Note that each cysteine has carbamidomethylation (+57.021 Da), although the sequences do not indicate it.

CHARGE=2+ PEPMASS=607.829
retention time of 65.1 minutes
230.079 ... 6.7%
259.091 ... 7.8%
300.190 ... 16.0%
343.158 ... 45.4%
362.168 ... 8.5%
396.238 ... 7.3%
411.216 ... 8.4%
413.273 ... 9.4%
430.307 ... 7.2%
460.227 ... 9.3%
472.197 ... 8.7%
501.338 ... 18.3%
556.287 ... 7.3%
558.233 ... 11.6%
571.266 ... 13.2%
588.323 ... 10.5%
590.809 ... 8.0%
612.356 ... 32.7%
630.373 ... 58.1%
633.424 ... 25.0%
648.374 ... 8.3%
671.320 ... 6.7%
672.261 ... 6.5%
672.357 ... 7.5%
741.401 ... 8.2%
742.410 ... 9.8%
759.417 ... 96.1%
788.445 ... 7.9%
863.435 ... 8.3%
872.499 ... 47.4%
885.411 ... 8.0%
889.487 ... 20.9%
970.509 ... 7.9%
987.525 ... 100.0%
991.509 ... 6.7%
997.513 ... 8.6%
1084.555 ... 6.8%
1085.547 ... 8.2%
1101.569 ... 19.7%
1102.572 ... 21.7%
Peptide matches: {"NLDIERPTTR": "probable"}
Chemical formula: C50H87N17O18; Calculated monoisotopic mass: 1213.6415 Da; Explained intensity: 55%; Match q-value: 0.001; Source protein: Similar to alpha-tubulin isoform 1 (Q862F3); Position in protein: 43-52; Taxon: Bos taurus; Stretches of unproven order: N1-L2, P7-R10
Ions assigned: b3 = 343.158; b7-NH3++ = 411.216; y5-H2O = 612.356; y5 = 630.373; b6 = 741.401; y6 = 759.417; y7 = 872.499; y8-NH3 = 970.509; y8 = 987.525

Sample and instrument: Source species: Bos taurus. Experimental condition: strain: Holstein (donor dams); material: pooled embryos; setting: developed in vivo; time: blastocyst. Cleaved with trypsin. Acquisition was done on timsTOF Pro.